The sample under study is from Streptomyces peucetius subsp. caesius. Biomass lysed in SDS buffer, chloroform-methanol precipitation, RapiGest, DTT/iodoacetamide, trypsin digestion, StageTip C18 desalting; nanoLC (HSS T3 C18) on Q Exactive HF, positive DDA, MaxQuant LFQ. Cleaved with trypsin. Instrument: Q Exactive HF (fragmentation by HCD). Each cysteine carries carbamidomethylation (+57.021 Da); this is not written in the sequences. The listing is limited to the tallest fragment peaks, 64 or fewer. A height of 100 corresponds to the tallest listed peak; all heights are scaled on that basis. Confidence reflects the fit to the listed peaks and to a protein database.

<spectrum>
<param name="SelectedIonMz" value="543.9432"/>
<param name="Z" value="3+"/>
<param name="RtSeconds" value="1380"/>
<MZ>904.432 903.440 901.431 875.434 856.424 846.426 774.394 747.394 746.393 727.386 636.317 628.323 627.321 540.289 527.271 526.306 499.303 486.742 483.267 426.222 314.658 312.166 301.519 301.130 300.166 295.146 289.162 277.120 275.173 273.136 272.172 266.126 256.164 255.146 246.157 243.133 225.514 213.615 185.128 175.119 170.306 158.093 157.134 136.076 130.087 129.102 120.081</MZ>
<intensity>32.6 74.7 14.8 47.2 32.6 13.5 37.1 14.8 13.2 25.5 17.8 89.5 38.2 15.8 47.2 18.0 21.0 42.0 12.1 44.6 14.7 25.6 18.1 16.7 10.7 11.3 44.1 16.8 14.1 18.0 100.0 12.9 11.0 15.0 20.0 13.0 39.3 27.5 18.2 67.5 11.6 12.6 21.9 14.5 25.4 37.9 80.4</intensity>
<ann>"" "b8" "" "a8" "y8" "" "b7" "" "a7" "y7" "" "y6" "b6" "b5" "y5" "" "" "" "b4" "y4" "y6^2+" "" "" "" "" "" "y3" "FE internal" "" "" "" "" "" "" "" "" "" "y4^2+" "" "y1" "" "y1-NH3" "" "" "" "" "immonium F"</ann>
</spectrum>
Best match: RTPQGSFEVTTHGGR, 0.99
Modifications: none; Chemical formula: C68H108N24O23; Precursor error: +3.6 ppm; Bonds covered: 10 of 14; Measured neutral mass: 1628.808 Da; Residues whose order the peaks leave open: R1-Q4